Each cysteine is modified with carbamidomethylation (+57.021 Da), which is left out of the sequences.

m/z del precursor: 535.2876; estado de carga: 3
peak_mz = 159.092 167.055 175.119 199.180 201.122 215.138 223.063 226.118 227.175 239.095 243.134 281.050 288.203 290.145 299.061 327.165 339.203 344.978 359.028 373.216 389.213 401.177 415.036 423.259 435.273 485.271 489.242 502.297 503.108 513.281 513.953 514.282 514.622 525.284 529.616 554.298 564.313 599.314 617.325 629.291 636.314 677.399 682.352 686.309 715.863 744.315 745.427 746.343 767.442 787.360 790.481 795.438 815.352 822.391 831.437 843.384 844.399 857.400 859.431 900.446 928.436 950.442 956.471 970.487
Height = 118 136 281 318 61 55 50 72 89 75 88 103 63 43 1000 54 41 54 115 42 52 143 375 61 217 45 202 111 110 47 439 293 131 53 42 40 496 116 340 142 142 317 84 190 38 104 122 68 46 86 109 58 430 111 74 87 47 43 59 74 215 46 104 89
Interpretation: ARLEEM[+15.9949]IKDIVDR 0.99
Calculated mass: 1602.8399 Da; Mass error: +0.6 ppm; Explained intensity: 22%; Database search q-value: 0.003; Source protein: Chaperone protein DnaK (dnaK, O67118); Residues: 304-316; Residues whose order the peaks leave open: A1-E5
Marked peaks:
m/z 175.119: y(1)
m/z 290.145: y(2)
m/z 373.216: y(6)++
m/z 389.213: y(3)
m/z 485.271: y(4)-NH3
m/z 502.297: y(4)
m/z 513.953: precursor-CH4SO+++
m/z 529.616: precursor-NH3+++
m/z 599.314: b(5)
m/z 617.325: y(5)
m/z 682.352: b(6)-CH4SO
m/z 745.427: y(6)
m/z 746.343: b(6)
m/z 795.438: b(7)-CH4SO
m/z 831.437: a(7)
m/z 859.431: b(7)

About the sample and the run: Material from Aquifex aeolicus was analysed. The sample: strain: VF5; material: cells; medium: SME mineral medium with H2/CO2 and thiosulfate; time: late exponential phase; extract: soluble fraction. Protease for the digest: trypsin. Spectra were acquired by HCD fragmentation; the instrument was Q Exactive.